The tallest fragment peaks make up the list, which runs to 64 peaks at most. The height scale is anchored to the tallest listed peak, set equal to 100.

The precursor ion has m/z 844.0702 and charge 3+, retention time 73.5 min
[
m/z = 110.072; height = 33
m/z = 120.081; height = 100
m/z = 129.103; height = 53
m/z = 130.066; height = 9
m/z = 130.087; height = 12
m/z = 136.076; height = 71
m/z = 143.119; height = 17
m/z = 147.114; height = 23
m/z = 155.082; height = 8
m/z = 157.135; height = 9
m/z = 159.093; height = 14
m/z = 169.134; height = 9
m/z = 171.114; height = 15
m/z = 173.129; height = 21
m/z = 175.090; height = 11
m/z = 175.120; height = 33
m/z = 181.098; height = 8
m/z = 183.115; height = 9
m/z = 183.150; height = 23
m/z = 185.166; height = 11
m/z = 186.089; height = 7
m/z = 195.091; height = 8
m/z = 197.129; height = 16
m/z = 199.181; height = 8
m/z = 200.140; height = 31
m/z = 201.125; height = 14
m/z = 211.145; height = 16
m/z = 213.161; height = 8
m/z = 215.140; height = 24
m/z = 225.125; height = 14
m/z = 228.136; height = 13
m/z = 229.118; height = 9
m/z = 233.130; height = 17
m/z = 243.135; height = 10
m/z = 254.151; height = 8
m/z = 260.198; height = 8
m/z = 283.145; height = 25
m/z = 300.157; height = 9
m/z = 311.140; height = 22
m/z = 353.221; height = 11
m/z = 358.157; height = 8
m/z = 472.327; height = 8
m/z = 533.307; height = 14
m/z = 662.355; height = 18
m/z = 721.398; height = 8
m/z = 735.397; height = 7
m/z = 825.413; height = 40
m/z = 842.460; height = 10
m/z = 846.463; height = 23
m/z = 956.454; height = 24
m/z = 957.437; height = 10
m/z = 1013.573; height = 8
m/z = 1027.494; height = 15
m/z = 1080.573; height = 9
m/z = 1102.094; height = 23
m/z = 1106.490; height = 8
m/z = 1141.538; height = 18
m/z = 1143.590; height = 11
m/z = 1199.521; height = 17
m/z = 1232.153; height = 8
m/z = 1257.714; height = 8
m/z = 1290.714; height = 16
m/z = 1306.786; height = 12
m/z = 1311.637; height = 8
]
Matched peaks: 120.08 = imm(F) | 136.08 = imm(Y) | 173.13 = a(2) | 175.12 = y(1) | 183.12 = b(2)-H2O | 201.13 = b(2) | 533.31 = y(5) | 662.36 = y(6) | 825.41 = y(7) | 956.45 = y(8) | 1027.49 = y(9) | 1106.49 = b(11) | 1141.54 = y(10) | 1311.64 = y(12)
Candidate: SIGPSMFEGEALGLNAMYETGSIR - good
Molecular formula: C109H172N28O37S2
Theoretical neutral mass: 2529.1880 Da
Precursor mass error: +0.3 ppm
Explained intensity: 36%
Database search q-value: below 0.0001
Residues whose order the peaks leave open: S1-I2, G3-A11, G13-L14, T20-I23

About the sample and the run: The proteins underwent trypsin digestion. Peptides were fragmented with HCD.